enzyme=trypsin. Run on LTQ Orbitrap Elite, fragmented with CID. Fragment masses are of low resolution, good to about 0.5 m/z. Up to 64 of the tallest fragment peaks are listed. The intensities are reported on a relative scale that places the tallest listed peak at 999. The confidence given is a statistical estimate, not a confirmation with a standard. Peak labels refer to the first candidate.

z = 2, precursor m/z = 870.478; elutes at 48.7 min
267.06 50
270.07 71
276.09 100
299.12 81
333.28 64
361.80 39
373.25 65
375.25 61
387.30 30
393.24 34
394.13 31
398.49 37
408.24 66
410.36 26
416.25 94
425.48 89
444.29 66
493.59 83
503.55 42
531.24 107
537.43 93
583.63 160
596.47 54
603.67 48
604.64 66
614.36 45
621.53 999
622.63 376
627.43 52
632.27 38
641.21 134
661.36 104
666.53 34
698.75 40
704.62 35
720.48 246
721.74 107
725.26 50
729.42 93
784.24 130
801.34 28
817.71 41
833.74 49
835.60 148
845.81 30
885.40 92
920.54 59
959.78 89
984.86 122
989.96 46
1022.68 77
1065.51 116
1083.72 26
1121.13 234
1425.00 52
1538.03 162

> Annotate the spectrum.
425.48 y3; 621.53 y5; 720.48 y6; 833.74 y7; 920.54 y8; 1425.00 y13; 444.29 b4; 531.24 b5; 408.24 y3-NH3; 416.25 a4; 622.63 y5 isotope

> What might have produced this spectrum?
APFQSSTTSLVPVHLR
Certainty: 0.99

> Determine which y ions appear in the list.
y3, y5, y6, y7, y8 and y13.

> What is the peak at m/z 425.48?
What appears at m/z 425.48 is y3, namely the last 3 residues (HLR), charge 1+.

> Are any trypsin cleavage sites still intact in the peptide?
The peptide contains none.

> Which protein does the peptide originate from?
Protein MENT (Ment, Q569E4), residues 287 to 302.